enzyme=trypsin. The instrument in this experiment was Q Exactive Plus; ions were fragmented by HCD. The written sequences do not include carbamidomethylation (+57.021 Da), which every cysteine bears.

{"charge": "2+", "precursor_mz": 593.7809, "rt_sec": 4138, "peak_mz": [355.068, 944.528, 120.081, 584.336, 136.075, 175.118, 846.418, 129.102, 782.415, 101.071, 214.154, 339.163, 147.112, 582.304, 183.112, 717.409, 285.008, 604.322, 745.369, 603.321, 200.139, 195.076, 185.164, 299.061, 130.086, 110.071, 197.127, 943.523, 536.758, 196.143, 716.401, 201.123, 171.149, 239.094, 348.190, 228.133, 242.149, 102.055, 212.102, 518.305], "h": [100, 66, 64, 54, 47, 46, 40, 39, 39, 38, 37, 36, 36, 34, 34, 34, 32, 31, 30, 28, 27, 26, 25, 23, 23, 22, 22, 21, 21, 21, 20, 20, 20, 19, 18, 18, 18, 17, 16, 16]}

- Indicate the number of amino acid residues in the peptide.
  Number of residues: 9.

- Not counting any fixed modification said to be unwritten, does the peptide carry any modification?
  Yes, list oxidation on M7.

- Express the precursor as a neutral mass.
  (m/z − 1.00728) × 2 = 1185.547 Da.

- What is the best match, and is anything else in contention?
  - NPETYFM[Oxidation]IR	0.99

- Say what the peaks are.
  102.055 → imm E
120.081 → imm F
136.075 → imm Y
175.118 → y1
195.076 → b2-NH3
212.102 → b2
518.305 → y4-CH4SO
536.758 → y8++
582.304 → y4
745.369 → y5
782.415 → y6-CH4SO
846.418 → y6

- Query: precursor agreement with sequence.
  The calculated value is m/z 593.7817, and the resulting error is -1.3 ppm.

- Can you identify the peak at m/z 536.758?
  Identity of m/z 536.758: y8++ - the last 8 residues (PETYFMIR), charge 2+.